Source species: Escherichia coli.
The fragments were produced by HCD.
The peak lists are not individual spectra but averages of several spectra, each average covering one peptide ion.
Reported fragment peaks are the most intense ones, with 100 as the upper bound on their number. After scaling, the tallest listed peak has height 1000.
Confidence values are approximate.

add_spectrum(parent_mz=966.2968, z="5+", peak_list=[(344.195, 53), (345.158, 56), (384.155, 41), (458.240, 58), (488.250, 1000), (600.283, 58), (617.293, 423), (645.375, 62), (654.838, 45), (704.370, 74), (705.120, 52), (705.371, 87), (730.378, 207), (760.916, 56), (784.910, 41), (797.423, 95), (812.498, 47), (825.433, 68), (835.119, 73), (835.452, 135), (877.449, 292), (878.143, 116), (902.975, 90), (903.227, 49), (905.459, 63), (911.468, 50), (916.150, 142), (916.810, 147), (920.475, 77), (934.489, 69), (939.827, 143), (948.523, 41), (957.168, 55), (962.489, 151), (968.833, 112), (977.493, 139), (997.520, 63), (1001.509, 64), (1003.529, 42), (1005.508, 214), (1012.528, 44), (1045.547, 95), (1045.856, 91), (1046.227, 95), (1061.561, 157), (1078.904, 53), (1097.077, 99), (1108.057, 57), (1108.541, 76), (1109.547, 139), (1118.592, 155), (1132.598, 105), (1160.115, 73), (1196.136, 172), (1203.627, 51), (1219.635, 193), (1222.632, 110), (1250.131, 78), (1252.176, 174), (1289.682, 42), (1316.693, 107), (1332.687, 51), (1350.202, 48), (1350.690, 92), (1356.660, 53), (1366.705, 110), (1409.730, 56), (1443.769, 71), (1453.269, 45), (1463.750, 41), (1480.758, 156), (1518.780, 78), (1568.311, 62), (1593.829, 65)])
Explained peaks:
488.250: y4
617.293: y5 +E
730.378: y6 +L
877.449: y7 +F
1005.508: y8 +Q
1118.592: y9 +L
1219.635: y10 +T
1366.705: y11 +F
1480.758: y12 +N
1593.829: y13 +L
797.423: y13 2+
600.283: b5
997.520: b9
654.838: b12 2+ +PVD
704.370: b13 2+ +V
760.916: b14 2+ +I
825.433: b15 2+ +E
911.468: b17 2+ +GD
1160.115: b21 2+
1252.176: b23 2+ +AI
835.119: b23 3+
1316.693: b24 2+ +E
878.143: b24 3+
1409.730: b26 2+ +N(deam)A
1518.780: b28 2+ +SM
1568.311: b29 2+ +V
1078.904: b30 3+ +V
1203.627: b33 3+ +LNF
835.452: b23 3+ 13C
Call: HIDAYKAPTPVDVIEGDIRDIAIEN(deam)ASMVVLNFTLQFLEPSER (confident, 99%)
Elemental formula: C216H340N54O69S
Theoretical neutral mass: 4826.4477 Da
Source protein: Carboxy-S-adenosyl-L-methionine synthase (cmoA, P76290)
Protein's organism: Escherichia coli
Order not fixed by the main ion series: H1-Y5, K6-T9, P10-D12, G16-D17, I18-I21, A22-I23, N25-A26, S27-M28, P40-R43